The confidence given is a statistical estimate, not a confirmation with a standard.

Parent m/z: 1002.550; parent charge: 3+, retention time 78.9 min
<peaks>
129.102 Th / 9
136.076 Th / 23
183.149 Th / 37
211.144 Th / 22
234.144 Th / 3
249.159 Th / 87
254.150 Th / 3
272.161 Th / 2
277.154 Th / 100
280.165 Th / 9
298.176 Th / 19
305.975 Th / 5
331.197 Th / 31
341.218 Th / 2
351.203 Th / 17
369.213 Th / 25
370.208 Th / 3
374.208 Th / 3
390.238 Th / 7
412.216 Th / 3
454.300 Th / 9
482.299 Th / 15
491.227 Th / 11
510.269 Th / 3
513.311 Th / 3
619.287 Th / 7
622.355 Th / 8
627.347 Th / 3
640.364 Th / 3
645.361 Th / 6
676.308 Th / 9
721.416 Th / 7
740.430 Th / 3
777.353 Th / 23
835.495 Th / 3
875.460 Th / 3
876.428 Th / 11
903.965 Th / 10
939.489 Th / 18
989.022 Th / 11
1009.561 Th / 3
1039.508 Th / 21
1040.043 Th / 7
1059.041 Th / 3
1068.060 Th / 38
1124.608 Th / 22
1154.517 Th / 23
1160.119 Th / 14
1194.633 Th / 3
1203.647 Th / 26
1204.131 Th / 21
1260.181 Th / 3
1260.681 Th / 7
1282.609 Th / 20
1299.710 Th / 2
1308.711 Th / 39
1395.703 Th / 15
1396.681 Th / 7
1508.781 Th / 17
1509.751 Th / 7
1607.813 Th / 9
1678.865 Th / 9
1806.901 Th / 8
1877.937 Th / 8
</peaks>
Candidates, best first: {"YLLPLSALGTVAGAAVLLKDYVTGGAC[Carbamidomethyl]PSK": 0.99}
PTMs: carbamidomethylation on C27
Calculated monoisotopic mass: 3004.6307 Da
Share of listed intensity explained: 81%
Taxon: Homo sapiens
Ions assigned:
* 277.154 = b_2
* 249.159 = a_2
* 1308.711 = y_27^2
* 1068.060 = y_22^2
* 183.149 = internal LP-CO
* 331.197 = y_3
* 1203.647 = y_25^2
* 369.213 = internal PLSA
* 777.353 = y_8
* 1154.517 = y_11
* 136.076 = Imm-Y
* 211.144 = internal LP
* 1124.608 = y_23^2
* 1282.609 = y_12
* 298.176 = internal PLS
* 939.489 = y_19^2
* 1508.781 = y_14
* 1395.703 = y_13
* 482.299 = internal PLSAL
* 1160.119 = y_24^2
* 876.428 = y_9
* 491.227 = y_4
* 989.022 = y_20^2
* 903.965 = y_18^2
* 280.165 = internal PLS-H2O
* 129.102 = y_1-H2O
* 1678.865 = y_16
* 676.308 = y_7
* 390.238 = b_3
* 619.287 = y_6
* 1260.681 = y_26^2+i
* 254.150 = internal LSA-H2O
* 740.430 = b_7-H2O
* 875.460 = y_17^2
* 1260.181 = y_26^2
* 234.144 = y_2
* 1194.633 = y_25-H2O^2
* 1059.041 = y_22-H2O^2
* 1299.710 = y_27-H2O^2
* 272.161 = internal LSA

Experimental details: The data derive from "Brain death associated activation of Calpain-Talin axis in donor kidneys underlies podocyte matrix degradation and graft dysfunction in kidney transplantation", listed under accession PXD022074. Taxon: Homo sapiens. Sample details: run type: fraction series; material: kidney cortex biopsy, pooled; fraction: gel slice 16. Protein digestion was performed with trypsin. Acquired on Q Exactive HF.